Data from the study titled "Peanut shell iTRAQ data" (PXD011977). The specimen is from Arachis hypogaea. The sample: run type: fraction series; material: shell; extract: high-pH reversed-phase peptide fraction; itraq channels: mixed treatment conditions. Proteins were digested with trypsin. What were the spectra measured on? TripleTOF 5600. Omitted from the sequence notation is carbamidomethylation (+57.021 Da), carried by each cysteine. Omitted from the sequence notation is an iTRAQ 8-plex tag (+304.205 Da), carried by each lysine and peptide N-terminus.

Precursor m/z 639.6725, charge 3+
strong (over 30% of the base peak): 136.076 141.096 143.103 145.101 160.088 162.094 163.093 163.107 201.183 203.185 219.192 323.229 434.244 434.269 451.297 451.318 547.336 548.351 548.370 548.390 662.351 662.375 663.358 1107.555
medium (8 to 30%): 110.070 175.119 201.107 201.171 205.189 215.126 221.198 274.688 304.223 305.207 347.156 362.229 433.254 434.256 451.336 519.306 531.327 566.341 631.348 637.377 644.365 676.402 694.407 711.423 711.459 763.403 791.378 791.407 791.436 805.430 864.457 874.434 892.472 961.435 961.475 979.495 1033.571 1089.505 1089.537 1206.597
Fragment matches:
* 136.076 = Y immonium
* 274.688 = y2^2+
* 434.256 = b1
* 451.318 = y1
* 547.336 = b2
* 548.370 = y2
* 644.365 = b3-18
* 662.375 = b3
* 694.407 = y3-17
* 711.423 = y3
* 791.407 = b4
* 864.457 = a5
* 874.434 = b5-18
* 892.472 = b5
* 961.475 = b6-18
* 979.495 = b6
* 1089.537 = b7-18
* 1107.555 = b7
* 1206.597 = b8
Candidate: ELDETSQVYPK
Certainty: 99%
Mods: only the fixed ones; Precursor error: -20.6 ppm; Matched intensity: 30%; Bonds covered: 10 of 10; Observed mass: 1915.996 Da; Order not shown by the fragments: none